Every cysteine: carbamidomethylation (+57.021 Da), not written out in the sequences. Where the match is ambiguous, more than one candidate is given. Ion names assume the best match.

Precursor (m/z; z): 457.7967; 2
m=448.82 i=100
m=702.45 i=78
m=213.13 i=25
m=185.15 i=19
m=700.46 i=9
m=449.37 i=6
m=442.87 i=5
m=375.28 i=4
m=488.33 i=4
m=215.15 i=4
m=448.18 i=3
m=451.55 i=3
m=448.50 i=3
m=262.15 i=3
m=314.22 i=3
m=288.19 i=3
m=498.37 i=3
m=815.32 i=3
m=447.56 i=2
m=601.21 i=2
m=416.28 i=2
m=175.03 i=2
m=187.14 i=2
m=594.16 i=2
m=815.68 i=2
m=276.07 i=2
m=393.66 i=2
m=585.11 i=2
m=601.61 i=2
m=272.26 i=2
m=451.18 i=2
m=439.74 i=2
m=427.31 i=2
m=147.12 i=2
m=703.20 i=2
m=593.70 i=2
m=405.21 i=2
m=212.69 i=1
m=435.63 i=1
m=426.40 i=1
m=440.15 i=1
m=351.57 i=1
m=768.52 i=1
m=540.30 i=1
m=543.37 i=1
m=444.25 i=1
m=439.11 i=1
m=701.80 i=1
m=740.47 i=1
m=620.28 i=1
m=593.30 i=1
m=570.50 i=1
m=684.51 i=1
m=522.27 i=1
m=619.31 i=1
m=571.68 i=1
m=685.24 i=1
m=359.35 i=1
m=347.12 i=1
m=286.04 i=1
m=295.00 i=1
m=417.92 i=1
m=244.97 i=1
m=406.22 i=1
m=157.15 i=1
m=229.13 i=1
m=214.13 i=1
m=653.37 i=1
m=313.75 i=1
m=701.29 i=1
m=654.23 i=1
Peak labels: 185.15 = a2; 213.13 = b2; 262.15 = y2; 314.22 = b3; 375.28 = y3; 448.82 = parent-H2O++; 488.33 = y4; 702.45 = y6
Sequence: VLTLILDK
Estimated confidence: 99%
Other candidates: -
Mods: none
Chemical formula: C43H79N9O12
Theoretical neutral mass: 913.5848 Da
Precursor error: -6.5 ppm
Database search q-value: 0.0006
Protein match: DNA topoisomerase 2 (AB1Y20_022110, A0AB34JG65)
Protein positions: 410-417
Precursor neutral mass: 913.579 Da

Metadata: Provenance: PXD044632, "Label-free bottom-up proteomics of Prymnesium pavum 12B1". Sample from Prymnesium parvum. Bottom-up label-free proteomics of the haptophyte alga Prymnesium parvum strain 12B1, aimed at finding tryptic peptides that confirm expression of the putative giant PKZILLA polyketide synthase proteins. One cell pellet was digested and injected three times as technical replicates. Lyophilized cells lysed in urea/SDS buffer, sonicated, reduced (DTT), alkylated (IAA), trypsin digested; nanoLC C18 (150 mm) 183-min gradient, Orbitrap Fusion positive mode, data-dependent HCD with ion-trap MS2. Sample conditions: strain: 12B1; material: lyophilized cell pellet; extract: tryptic peptides (urea/SDS lysate). Digestion of the proteins employed trypsin. Mass spectrometer Orbitrap Fusion, fragmentation CID. Expect fragment mass errors of up to 0.5 m/z.